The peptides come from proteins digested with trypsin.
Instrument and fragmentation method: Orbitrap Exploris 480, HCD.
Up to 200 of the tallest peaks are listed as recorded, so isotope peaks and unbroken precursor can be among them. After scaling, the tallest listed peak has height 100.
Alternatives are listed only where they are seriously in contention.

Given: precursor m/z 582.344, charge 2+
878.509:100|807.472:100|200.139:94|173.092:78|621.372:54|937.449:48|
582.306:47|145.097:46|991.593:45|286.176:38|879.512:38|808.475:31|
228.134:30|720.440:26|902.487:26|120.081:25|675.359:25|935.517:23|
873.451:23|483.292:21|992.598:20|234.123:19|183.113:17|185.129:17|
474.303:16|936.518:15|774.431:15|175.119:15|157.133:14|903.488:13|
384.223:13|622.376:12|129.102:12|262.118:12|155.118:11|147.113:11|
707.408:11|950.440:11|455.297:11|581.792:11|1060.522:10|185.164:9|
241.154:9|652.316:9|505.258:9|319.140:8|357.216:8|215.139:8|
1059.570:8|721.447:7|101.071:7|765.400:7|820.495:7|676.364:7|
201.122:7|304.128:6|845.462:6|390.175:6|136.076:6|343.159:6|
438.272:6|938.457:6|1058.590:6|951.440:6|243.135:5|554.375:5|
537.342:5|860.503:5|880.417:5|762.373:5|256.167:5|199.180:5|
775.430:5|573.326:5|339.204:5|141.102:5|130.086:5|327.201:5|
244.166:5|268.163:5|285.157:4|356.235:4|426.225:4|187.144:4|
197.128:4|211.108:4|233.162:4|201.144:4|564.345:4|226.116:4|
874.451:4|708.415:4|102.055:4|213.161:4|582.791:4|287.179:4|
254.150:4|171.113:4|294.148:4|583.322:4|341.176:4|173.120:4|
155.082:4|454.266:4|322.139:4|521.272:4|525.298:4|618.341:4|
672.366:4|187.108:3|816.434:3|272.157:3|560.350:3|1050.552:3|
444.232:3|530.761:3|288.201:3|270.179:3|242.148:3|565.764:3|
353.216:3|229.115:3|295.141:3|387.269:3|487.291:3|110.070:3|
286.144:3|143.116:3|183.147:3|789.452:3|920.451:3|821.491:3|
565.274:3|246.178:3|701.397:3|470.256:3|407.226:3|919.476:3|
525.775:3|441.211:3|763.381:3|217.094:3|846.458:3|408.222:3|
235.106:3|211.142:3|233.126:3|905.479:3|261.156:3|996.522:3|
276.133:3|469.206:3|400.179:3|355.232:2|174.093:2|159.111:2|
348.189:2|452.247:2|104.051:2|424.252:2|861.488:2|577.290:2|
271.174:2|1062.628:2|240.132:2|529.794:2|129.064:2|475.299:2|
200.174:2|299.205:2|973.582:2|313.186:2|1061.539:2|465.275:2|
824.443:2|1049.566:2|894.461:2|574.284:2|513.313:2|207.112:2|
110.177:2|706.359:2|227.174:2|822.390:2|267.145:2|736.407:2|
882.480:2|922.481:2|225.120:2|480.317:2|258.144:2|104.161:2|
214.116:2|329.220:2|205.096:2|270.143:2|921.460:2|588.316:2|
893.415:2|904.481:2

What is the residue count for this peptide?
11 residues in total.

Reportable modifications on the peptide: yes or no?
No modification to report.

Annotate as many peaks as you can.
120.08 imm(F)
145.10 a2
155.08 b2-H2O
157.13 int. AL-CO
159.11 int. SV-CO
173.09 b2
174.09 b2 13C
175.12 y1
185.13 int. AL
185.16 int. VI-CO
187.11 int. SV
207.11 int. FS-CO
213.16 int. VI
235.11 int. FS
256.17 int. ALA
258.14 int. ASV
268.16 b3-H2O
271.17 y2-NH3
286.18 b3
287.18 b3 13C
288.20 y2
329.22 a4
339.20 b4-H2O
357.22 b4
387.27 y3
474.30 y4
487.29 y9-H2O++
525.30 b6-H2O
621.37 y5
622.38 y5 13C
672.37 b7-H2O
720.44 y6
721.45 y6 13C
807.47 y7
808.48 y7 13C
860.50 y8-H2O
861.49 y8-NH3
878.51 y8
879.51 y8 13C
973.58 y9-H2O
991.59 y9
992.60 y9 13C
1062.63 y10

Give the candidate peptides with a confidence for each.
TALASVFSVIR
Conf.: 0.99
Probable co-eluting peptide: NLGDIMNLM(ox)K (2+), giving y1 147.11, b2 228.13, b3 285.16, y2 294.15, b4 400.18, y4 521.27, y5 652.32, y6 765.40, y8 937.45